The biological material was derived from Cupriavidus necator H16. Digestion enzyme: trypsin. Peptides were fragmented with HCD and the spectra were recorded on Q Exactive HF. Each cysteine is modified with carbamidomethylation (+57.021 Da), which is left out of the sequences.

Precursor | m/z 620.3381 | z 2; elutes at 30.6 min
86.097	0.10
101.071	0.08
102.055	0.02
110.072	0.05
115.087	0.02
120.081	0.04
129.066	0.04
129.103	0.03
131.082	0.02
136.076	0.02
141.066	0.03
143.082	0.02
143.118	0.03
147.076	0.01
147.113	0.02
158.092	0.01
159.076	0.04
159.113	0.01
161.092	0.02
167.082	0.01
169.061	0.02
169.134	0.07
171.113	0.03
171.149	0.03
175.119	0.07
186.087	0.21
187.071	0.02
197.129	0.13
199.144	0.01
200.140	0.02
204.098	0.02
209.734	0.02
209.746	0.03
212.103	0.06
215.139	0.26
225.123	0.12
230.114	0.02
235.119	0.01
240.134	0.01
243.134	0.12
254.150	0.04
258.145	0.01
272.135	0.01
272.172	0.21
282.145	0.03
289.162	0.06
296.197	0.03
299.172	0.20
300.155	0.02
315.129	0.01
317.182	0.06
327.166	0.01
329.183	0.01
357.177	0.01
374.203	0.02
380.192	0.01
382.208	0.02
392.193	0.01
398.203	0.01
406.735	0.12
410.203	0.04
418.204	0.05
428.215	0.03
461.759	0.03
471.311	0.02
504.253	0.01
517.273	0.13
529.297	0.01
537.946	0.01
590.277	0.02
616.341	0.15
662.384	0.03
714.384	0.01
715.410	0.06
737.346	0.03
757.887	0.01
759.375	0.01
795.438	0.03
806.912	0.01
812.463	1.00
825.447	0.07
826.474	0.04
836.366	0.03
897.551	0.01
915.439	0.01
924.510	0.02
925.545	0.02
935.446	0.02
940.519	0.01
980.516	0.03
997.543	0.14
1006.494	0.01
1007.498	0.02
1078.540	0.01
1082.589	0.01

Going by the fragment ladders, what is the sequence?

Neutral mass 1238.662 Da (precursor m/z 620.3381, 2+).

The y-ion series, read from the C-terminus, with a start of 19.018 (water plus a proton):
y1 175.119: +156.101 = R
y2 289.162: +114.043 = N
y3 418.204: +129.042 = E
y4 517.273: +99.069 = V
y5 616.341: +99.068 = V
y6 715.410: +99.069 = V
y7 812.463: +97.053 = P
y8 940.519: +128.056 = Q
y9 997.543: +57.024 = G
Step from the final y ion to the whole peptide (MH+): 242.13 = a gap (could be E + L/I, or K + N, in either order)

The b-ion series, read from the N-terminus, with a start of 1.007 (one proton):
b2 243.134: +242.127 = a gap (could be E + L/I, or K + N, in either order)
b3 300.155: +57.021 = G
b4 428.215: +128.060 = Q

What the steps support is {242.127}GQPVVVENR; they leave the rest open.

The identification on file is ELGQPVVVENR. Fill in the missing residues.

The gap of 242.127 is EL, calculated 242.127.
Total: 1238.662 Da calculated, 1238.662 Da from the precursor.

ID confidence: confident
What each peak is: 86.097 [Imm-L/I], 101.071 [Imm-Q], 102.055 [a1], 143.118 [LG-CO internal], 158.092 [y1-NH3], 169.134 [PV-CO internal], 171.113 [LG internal], 171.149 [VV-CO internal], 175.119 [y1], 186.087 [GQ internal], 197.129 [PV internal], 199.144 [VV internal], 215.139 [a2], 225.123 [b2-H2O], 243.134 [b2], 272.135 [y2-NH3], 282.145 [b3-H2O], 289.162 [y2], 296.197 [PVV internal], 299.172 [LGQ internal], 300.155 [b3], 382.208 [GQPV internal], 406.735 [y7 2+], 410.203 [b4-H2O], 418.204 [y3], 428.215 [b4], 461.759 [y8-H2O 2+], 517.273 [y4], 616.341 [y5], 715.410 [y6], 795.438 [y7-NH3], 812.463 [y7], 940.519 [y8], 980.516 [y9-NH3], 997.543 [y9]